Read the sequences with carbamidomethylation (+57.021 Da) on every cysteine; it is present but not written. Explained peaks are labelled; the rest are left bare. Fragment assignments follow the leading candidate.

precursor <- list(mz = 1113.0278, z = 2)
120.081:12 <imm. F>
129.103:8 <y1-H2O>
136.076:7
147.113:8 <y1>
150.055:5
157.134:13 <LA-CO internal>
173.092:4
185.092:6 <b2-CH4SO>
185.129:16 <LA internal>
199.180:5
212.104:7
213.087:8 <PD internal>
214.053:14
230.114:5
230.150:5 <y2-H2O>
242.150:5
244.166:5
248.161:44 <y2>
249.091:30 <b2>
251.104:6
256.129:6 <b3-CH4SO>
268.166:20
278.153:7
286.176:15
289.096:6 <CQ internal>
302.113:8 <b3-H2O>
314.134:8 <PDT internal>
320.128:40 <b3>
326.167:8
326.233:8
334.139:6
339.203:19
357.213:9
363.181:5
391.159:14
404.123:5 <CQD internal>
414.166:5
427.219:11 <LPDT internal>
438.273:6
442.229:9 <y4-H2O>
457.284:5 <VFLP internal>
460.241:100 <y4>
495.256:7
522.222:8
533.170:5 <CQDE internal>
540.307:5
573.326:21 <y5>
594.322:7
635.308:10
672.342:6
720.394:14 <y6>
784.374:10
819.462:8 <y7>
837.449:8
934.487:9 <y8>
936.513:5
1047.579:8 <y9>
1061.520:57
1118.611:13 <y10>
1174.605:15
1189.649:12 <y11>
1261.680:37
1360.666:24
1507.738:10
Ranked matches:
1. TM[Oxidation]AACQDELAALDVFLPDTK [99%]
Modified residues: oxidation on M2 | Calculated monoisotopic mass: 2224.0392 Da | Explained intensity: 53% | Backbone bonds with an ion: 12 of 19 | Protein's organism: Spodoptera frugiperda | Neutral mass: 2224.041 Da | Order not fixed by the main ion series: T1-M2, A4-L9, P17-D18

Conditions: Organisms in this study: Spodoptera frugiperda and Trichoplusia ni. Sample conditions: strain: Sf21; material: cells; extract: tryptic peptides, high pH reversed-phase prefractionated; method: MaxQuant Andromeda peak list, HCD FTMS. Digestion protease: trypsin. Where isotope peaks gave a fragment's charge, it was converted to its singly charged m/z.